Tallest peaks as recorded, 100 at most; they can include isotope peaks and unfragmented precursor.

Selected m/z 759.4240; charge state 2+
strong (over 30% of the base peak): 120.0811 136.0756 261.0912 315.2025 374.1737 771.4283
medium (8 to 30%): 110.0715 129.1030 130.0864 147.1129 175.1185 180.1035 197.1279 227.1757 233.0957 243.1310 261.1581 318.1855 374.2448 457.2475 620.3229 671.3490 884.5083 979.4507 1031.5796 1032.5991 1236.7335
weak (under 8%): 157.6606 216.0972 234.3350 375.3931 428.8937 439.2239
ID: MELLFLGTGAGIPAK
Assignment confidence: 99%
Not ruled out: none
Modified residues: none
Chemical formula: C70H116N16O19S
Calculated monoisotopic mass: 1516.8323 Da
Bonds covered: 7 of 14
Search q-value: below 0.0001
Protein's organism: Bacillus subtilis
Fragment matches: y1 147.1129, y3 315.2025, y9 771.4283, y10 884.5083, y11 1031.5796, b2 261.0912, b3 374.1737, y1-H2O 129.1030, y1-NH3 130.0864, a2 233.0957, int GTG 216.0972, int LL 227.1757, int LF 261.1581, int LLF 374.2448, immonium F 120.0811

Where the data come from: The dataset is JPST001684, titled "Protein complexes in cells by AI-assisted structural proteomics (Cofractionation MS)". The sample is from Bacillus subtilis subsp. subtilis str. 168. Digest: trypsin. Measured on Q Exactive.